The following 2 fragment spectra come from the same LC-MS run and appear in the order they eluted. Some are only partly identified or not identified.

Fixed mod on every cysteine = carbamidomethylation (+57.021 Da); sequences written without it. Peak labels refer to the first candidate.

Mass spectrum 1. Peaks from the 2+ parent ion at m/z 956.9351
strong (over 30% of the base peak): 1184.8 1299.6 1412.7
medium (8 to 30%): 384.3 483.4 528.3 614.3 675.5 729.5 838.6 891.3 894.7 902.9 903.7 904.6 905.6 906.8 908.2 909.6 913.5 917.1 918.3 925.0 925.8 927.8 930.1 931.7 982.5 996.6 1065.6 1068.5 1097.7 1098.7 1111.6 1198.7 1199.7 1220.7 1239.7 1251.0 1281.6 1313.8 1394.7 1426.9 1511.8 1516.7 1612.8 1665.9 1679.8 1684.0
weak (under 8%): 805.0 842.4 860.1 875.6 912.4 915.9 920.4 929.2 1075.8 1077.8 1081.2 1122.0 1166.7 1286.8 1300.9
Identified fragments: none
Peptide candidates: no peptide assigned

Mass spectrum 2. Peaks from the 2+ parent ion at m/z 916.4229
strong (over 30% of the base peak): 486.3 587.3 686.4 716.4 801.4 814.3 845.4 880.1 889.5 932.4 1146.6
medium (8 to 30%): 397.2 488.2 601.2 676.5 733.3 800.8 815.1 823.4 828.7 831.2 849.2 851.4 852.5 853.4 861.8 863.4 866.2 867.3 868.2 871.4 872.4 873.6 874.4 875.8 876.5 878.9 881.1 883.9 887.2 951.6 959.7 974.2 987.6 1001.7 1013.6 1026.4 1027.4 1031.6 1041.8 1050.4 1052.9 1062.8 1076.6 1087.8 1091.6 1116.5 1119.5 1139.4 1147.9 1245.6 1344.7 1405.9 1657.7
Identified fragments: 486.3 y(4), 601.2 y(5) +D, 716.4 y(6) +D, 845.4 y(7) +E, 932.4 y(8) +S, 1031.6 y(9) +V, 1146.6 y(10) +D, 1245.6 y(11) +V, 1344.7 y(12) +V, 488.2 b(4), 587.3 b(5) +V, 686.4 b(6) +V, 801.4 b(7) +D, 987.6 b(9) +VS, 1116.5 b(10) +E, 1657.7 b(15)
Peptide candidates: {"[Formyl]-VTCVVVDVSEDDPDVR": "probable"}
Monoisotopic mass: 1830.8306 Da; Matched intensity: 41%

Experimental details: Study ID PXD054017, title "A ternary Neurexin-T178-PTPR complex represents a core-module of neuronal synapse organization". The study's record names Mus musculus and Rattus norvegicus. Conditions of this sample: material: brain membrane fraction; genotype: HA-CBLN1 knock-in; treatment: affinity purification with anti-HA-CBLN1; method: Orbitrap Elite, CID top10. The peptides come from proteins digested with trypsin. Low-resolution MS/MS; allow 0.5 m/z on fragment masses.